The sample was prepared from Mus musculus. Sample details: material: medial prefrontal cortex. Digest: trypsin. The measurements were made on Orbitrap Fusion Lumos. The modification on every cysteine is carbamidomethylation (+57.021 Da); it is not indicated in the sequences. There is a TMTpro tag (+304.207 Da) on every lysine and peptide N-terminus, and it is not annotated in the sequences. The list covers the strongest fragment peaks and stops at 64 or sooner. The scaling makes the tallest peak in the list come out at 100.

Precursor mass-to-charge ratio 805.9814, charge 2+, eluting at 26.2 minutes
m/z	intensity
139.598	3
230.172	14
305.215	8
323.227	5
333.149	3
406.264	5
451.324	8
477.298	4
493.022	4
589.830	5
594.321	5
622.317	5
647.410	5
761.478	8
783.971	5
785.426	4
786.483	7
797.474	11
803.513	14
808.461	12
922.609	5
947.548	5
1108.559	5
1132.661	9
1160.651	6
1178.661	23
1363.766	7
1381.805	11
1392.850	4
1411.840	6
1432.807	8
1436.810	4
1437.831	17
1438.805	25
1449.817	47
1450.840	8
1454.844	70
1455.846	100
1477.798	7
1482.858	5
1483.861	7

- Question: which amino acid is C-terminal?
  Lysine, i.e. K.

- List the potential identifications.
  TAGLRPMEK
Estimated confidence: 99%

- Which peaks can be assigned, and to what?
  y1 = 451.324, y4 = 808.461, b1 = 406.264, b4 = 647.410, b5 = 803.513, b8 = 1160.651, b5-NH3 = 786.483, a8 = 1132.661, parent-NH3^2 = 797.474, whole tag = 305.215

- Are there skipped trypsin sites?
  No missed cleavages.

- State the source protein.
  Glycylpeptide N-tetradecanoyltransferase 1 (Nmt1, O70310), residues 335 to 343.

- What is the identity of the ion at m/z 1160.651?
  m/z 1160.651 is b8: the first 8 residues (TAGLRPME), charge 1+.